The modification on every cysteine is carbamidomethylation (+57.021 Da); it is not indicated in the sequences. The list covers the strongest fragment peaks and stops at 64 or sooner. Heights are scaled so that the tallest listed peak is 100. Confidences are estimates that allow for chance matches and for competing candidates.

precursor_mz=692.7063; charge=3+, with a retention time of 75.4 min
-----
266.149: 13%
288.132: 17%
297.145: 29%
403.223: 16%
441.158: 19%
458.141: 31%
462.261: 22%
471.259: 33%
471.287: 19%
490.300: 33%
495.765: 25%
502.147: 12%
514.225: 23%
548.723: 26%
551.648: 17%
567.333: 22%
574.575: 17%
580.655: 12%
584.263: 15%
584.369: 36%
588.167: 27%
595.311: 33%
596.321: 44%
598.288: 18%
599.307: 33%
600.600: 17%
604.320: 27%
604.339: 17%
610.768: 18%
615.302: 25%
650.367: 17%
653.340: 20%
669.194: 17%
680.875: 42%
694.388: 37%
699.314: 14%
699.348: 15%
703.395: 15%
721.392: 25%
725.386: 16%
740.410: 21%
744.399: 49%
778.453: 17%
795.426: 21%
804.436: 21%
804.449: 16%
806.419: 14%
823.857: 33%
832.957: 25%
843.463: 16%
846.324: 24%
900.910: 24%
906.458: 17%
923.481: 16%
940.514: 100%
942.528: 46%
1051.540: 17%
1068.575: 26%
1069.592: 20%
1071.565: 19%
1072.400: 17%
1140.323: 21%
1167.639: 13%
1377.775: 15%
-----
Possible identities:
1. NSIPWTPLVQPVCLPNIK: 99%
Elemental formula: C96H154N24O25S
Share of listed intensity explained: 28%
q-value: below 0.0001
Peak labels:
471.287  y4
584.369  y5
598.288  b5
680.875  y12-NH3 2+
694.388  PWTPLV internal
744.399  y6
832.957  y14 2+
843.463  y7
923.481  y8-NH3
940.514  y8
1051.540  y9-NH3
1068.575  y9
1167.639  y10
1377.775  y12

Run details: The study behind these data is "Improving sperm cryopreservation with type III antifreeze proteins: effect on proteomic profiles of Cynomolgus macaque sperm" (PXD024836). Sample conditions: organism: Macaca fascicularis; material: sperm. Digestion: trypsin. The instrument in this experiment was timsTOF Pro.